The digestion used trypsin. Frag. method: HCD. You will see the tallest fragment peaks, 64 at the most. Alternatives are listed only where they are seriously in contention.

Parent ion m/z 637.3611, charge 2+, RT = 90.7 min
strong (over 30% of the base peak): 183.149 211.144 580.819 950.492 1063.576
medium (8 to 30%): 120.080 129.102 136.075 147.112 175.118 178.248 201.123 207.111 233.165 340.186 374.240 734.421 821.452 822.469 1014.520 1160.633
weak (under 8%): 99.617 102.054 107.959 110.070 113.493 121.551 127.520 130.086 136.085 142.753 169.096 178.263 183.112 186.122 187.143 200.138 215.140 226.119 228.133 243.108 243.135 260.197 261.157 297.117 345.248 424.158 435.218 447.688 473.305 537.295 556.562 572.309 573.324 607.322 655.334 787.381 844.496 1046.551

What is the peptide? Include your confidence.
IPLESNFVNLK
Posterior probability: 99%

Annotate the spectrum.
102.054	immonium E
120.080	immonium F
129.102	y1-18
130.086	y1-17
147.112	y1
183.149	a2
200.138	int(NL-28)
211.144	b2
215.140	int(LE-28)
228.133	int(NL)
243.135	int(LE)
260.197	y2
340.186	int(PLE)
374.240	y3
473.305	y4
572.309	y10-17^2
580.819	y10^2
734.421	y6
821.452	y7
950.492	y8
1014.520	b9
1046.551	y9-17
1063.576	y9
1160.633	y10

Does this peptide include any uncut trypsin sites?
No.

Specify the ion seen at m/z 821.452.
The identity of the m/z 821.452 peak is y7: the last 7 residues (SNFVNLK), charge 1+.

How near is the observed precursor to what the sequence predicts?
theoretical_mz=637.3612; error=-0.1 ppm.